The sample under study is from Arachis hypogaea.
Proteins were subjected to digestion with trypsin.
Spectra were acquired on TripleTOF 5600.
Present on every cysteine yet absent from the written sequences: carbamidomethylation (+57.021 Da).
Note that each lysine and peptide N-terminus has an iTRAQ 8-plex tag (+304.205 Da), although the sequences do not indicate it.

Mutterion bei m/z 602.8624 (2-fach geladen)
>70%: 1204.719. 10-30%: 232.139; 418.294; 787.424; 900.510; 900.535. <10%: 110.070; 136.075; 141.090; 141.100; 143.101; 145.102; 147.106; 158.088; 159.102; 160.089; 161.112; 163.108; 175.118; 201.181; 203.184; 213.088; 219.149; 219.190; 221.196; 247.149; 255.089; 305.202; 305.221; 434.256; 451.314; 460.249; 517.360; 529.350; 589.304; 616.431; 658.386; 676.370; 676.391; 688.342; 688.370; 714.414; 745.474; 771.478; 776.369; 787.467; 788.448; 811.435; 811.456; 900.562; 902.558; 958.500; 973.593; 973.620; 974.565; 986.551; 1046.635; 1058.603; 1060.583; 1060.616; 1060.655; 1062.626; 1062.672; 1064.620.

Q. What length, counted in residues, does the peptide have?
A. 8 residues long.

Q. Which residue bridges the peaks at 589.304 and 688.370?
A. The observed gap, 99.066, agrees with the residue mass of valine (V), 99.068.

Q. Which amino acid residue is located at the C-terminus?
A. It is arginine (R).

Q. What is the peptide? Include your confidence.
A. IVVELN(deam)GR
Estimated confidence: confident
Also possible: nothing close

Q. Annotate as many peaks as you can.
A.
| m/z | ion |
|---|---|
| 1204.719 | p |
| 418.294 | b_1 |
| 232.139 | y_2 |
| 787.424 | y_7 |
| 175.118 | y_1 |
| 517.360 | b_2 |
| 688.370 | y_6 |
| 460.249 | y_4 |
| 589.304 | y_5 |
| 616.431 | b_3 |
| 973.593 | b_6 |
| 745.474 | b_4 |

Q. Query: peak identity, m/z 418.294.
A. m/z 418.294, ion b_1, the first residue (I), charge 1+.

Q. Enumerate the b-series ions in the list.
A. b1, b2, b3, b4 and b6.

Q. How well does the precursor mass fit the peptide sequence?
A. The calculated m/z is 602.8638, so the error is -2.3 ppm.

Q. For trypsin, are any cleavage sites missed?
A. No site was missed.